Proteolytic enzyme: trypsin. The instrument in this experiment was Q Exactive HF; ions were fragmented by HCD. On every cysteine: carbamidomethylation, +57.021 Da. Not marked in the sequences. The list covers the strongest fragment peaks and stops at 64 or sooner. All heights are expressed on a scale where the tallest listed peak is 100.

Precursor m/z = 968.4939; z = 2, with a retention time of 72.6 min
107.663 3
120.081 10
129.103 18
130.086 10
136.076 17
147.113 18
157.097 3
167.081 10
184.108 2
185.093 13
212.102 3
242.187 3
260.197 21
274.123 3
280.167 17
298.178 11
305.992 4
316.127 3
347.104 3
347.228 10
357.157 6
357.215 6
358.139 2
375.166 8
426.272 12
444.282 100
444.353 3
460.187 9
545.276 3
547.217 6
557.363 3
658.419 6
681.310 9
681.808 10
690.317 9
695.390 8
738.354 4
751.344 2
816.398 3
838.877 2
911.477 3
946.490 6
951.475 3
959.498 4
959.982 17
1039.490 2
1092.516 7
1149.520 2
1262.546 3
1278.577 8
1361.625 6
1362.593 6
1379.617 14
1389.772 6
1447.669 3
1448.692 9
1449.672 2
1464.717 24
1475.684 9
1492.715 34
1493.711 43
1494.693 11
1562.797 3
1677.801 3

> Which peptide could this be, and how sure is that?
NPYGDLRFEGETLPSLK
Assignment confidence: very high
Runners-up: none

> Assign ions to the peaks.
120.081 [imm. F], 129.103 [y1-H2O+], 130.086 [y1-NH3+], 136.076 [imm. Y], 147.113 [y1+], 157.097 [int PS-CO], 167.081 [int PS-H2O], 184.108 [a2+], 185.093 [int PS], 212.102 [b2+], 242.187 [y2-H2O+], 260.197 [y2+], 280.167 [int LPS-H2O], 298.178 [int LPS], 347.228 [y3+], 357.157 [b3-H2O+], 358.139 [b3-NH3+], 375.166 [b3+], 426.272 [y4-H2O+], 444.282 [y4+], 547.217 [b5+], 557.363 [y5+], 658.419 [y6+], 681.310 [b12-H2O++], 681.808 [b12-NH3++], 690.317 [b12++], 695.390 [y12++], 738.354 [b13-NH3++], 816.398 [b7+], 911.477 [y16++], 959.498 [p-H2O++], 959.982 [p-NH3++], 1092.516 [b9+], 1149.520 [b10+], 1278.577 [b11+], 1361.625 [b12-H2O+], 1362.593 [b12-NH3+], 1379.617 [b12+], 1389.772 [y12+], 1464.717 [a13+], 1475.684 [b13-NH3+], 1492.715 [b13+], 1493.711 [b13+ 13C]

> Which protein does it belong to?
Aminotransferase (CD630_36640, Q181R8), residues 205 to 221.

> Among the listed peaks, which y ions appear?
y1, y2, y3, y4, y5, y6, y12 and y16.